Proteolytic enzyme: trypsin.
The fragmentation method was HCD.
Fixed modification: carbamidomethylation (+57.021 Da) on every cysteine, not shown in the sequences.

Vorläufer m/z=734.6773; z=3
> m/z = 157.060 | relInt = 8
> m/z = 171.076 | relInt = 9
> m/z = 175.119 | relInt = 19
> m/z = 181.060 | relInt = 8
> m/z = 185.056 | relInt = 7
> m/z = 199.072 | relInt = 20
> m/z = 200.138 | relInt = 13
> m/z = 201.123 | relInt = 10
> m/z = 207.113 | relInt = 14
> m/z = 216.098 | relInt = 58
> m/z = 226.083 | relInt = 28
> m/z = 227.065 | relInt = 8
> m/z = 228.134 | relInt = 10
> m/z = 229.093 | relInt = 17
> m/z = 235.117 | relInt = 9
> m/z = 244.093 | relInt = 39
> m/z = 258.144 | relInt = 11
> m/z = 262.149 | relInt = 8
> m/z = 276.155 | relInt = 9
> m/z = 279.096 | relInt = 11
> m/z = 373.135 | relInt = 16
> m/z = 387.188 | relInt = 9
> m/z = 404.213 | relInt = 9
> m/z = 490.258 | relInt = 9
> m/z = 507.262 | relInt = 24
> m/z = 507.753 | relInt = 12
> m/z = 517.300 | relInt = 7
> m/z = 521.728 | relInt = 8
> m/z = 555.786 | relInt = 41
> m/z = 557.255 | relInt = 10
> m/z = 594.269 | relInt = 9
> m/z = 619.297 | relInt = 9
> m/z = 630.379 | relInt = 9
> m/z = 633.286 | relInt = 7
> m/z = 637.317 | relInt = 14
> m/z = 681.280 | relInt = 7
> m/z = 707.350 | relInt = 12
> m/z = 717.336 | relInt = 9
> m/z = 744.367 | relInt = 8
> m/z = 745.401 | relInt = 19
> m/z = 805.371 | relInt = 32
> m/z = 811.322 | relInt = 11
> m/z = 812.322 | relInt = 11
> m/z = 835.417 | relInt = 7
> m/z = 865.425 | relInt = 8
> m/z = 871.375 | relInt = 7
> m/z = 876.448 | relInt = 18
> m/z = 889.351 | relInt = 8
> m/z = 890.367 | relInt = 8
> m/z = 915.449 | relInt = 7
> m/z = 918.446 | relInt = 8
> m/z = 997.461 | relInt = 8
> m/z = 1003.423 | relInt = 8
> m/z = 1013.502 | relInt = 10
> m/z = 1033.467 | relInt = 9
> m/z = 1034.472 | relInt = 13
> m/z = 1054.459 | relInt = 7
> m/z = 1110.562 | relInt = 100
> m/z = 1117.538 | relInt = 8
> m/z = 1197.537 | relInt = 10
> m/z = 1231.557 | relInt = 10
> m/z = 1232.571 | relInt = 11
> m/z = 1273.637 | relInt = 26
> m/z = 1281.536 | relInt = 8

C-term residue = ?
Lysine [K].

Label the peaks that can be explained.
m/z 276.155: y2
m/z 404.213: y3
m/z 517.300: y4
m/z 630.379: y5
m/z 745.401: y6
m/z 876.448: y7
m/z 1013.502: y8
m/z 507.262: y8(2+)
m/z 1110.562: y9
m/z 555.786: y9(2+)
m/z 1273.637: y10
m/z 637.317: y10(2+)
m/z 915.449: y15(2+)
m/z 244.093: b2
m/z 373.135: b3
m/z 258.144: y2-H2O
m/z 387.188: y3-NH3
m/z 226.083: b2-H2O
m/z 227.065: b2-NH3
m/z 216.098: a2
m/z 200.138: internal NL-CO
m/z 228.134: internal NL
m/z 229.093: internal NN
m/z 235.117: internal PH
m/z 594.269: internal PHMDI

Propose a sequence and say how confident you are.
NEETNNNLYPHMDIIQEK - 99%